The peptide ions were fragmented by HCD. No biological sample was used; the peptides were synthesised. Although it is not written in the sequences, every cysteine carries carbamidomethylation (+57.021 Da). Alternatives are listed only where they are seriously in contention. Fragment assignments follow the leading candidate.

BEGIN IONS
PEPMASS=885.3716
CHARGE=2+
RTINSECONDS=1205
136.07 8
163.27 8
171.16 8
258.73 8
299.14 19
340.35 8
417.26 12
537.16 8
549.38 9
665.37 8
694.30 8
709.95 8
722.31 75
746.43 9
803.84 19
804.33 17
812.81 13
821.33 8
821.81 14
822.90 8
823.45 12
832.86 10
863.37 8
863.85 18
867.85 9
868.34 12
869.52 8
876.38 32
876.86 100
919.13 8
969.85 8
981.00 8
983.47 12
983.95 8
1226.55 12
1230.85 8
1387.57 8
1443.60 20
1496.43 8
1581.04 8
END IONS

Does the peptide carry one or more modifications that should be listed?
No, there is none to report.

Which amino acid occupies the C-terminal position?
Lysine (K)

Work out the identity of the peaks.
417.26  y3 +NRK
665.37  y5 +TF
823.45  y7 +GT
983.47  y8 +C
1226.55  y10 +NE
1443.60  y12 +GC
722.31  y12(2+)
803.84  y13(2+) +Y
299.14  a2
876.86  precursor-17(2+)
136.07  imm Y

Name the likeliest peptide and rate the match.
YYGCNECGTTFNRK (very strong)

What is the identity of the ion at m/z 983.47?
Ion: y8. m/z: 983.47. Corresponds to the last 8 residues (CGTTFNRK), charge 1+.